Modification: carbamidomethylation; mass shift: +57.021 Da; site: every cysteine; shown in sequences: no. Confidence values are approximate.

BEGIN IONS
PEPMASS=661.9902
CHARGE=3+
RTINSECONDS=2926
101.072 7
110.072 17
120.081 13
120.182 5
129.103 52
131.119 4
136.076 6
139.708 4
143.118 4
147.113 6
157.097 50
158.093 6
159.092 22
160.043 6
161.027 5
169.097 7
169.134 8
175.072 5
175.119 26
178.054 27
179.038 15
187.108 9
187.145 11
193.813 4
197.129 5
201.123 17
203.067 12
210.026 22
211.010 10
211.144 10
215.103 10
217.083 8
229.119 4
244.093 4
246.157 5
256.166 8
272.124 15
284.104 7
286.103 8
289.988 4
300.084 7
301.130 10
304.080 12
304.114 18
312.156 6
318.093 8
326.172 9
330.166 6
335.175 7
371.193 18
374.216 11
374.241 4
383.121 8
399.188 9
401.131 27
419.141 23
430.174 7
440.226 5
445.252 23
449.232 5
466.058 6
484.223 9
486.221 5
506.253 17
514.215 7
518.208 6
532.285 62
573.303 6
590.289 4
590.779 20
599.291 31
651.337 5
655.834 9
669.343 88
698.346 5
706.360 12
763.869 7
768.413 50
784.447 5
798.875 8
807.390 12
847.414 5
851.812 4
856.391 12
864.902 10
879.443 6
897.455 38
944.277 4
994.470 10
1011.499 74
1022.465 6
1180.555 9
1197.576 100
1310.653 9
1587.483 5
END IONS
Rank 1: VGVDSDTIWNEVHSAGAAR (very high, 99%)
Molecular formula: C84H130N26O30 | Theoretical neutral mass: 1982.9446 Da | Matched intensity: 76% | Bonds covered: 16 of 18 | Protein: Histone deacetylase 4 (HDAC4, P56524) | Species: Homo sapiens | Specificity: one end was not made by the enzyme | Residues the ladder does not order: V1-G2, G16-A17
Assigned peaks: 175.119 is y1 | 246.157 is y2 | 374.216 is y4 | 445.252 is y5 | 532.285 is y6 | 669.343 is y7 | 335.175 is y7^2 | 768.413 is y8 | 897.455 is y9 | 449.232 is y9^2 | 1011.499 is y10 | 506.253 is y10^2 | 1197.576 is y11 | 599.291 is y11^2 | 1310.653 is y12 | 655.834 is y12^2 | 706.360 is y13^2 | 763.869 is y14^2 | 807.390 is y15^2 | 864.902 is y16^2 | 157.097 is b2 | 256.166 is b3 | 371.193 is b4 | 158.093 is y1-NH3 | 651.337 is y7-H2O | 326.172 is y7-H2O^2 | 879.443 is y9-H2O | 440.226 is y9-H2O^2 | 994.470 is y10-NH3 | 1180.555 is y11-NH3 | 590.289 is y11-H2O^2 | 590.779 is y11-NH3^2 | 798.875 is y15-NH3^2 | 856.391 is y16-NH3^2 | 129.103 is a2 | 175.072 is int(DS-CO) | 187.108 is int(VD-CO) | 201.123 is int(EV-CO) | 203.067 is int(DS) | 215.103 is int(VD) | 217.083 is int(DT) | 229.119 is int(EV) | 244.093 is int(NE) | 272.124 is int(GVD) | 286.103 is int(SDT-H2O) | 300.084 is int(DSD-H2O) | 301.130 is int(WN) | 304.114 is int(SDT) | 312.156 is int(DTI-H2O) | 318.093 is int(DSD) | 330.166 is int(DTI) | 419.141 is int(DSDT) | 430.174 is int(WNE) | 110.072 is H immonium | 159.092 is W immonium

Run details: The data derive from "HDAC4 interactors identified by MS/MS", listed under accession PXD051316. This one is from Homo sapiens. Sample details: strain: SK-LMS-1; material: cell lysate; genotype: HDAC4-GFP expression; treatment: HDAC4-GFP pull-down (GFP-Trap beads); extract: immunoprecipitate, in-gel trypsin digest; method: nano LC-MS/MS, Top20 data-dependent acquisition. The peptides result from digestion with trypsin. Fragmentation used: HCD.